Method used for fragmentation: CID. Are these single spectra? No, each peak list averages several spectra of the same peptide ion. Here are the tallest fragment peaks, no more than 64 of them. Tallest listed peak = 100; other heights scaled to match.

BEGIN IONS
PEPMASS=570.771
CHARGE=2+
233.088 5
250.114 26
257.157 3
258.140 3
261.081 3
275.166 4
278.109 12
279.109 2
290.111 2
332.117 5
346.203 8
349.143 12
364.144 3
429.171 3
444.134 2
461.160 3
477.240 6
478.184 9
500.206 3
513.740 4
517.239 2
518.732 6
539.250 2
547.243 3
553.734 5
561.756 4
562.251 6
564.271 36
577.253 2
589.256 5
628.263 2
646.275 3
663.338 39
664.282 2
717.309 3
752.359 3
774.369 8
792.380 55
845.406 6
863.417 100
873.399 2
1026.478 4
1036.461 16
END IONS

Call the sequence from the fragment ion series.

The 2+ precursor ion, m/z 570.771, has neutral mass 1139.527 Da.

Beginning at water plus a proton (19.018), read the y ions from the C-terminus:
y2 275.166: +256.148 = perhaps K + Q (order unknown)
y3 346.203: +71.037 = A
y4 477.240: +131.037 = M
y5 564.271: +87.031 = S
y6 663.338: +99.067 = V
y7 792.380: +129.042 = E
y8 863.417: +71.037 = A
y9 1026.478: +163.061 = Y
From the last y ion up to MH+: 114.06 = N

From the N-terminus, the b series, with one proton (1.007) as its origin:
b2 278.109: +277.102 = perhaps N + Y (order unknown)
b3 349.143: +71.034 = A
b4 478.184: +129.041 = E
b5 577.253: +99.069 = V
b6 664.282: +87.029 = S

These steps get as far as NYAEVSMA[256.148 Da], leaving the gaps open.

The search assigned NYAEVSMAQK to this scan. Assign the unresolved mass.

Gap 256.148 -> QK (256.154)
Total: 1139.528 Da calculated, 1139.527 Da from the precursor.

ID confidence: firm
Marked peaks: y2 (275.166), y3 (346.203), y4 (477.240), y5 (564.271), y6 (663.338), y7 (792.380), y8 (863.417), y9 (1026.478), y9++ (513.740), b2 (278.109), b3 (349.143), b4 (478.184), b5 (577.253), b6 (664.282), y2-H2O (257.157), y2-NH3 (258.140), y5-NH3 (547.243), y7-H2O (774.369), y8-H2O (845.406), b2-NH3 (261.081), b3-NH3 (332.117), b4-NH3 (461.160), b6-H2O (646.275), a2 (250.114), precursor-H2O++ (561.756), precursor-NH3++ (562.251), int. SMA (290.111), int. YAE (364.144), b2 isotope (279.109)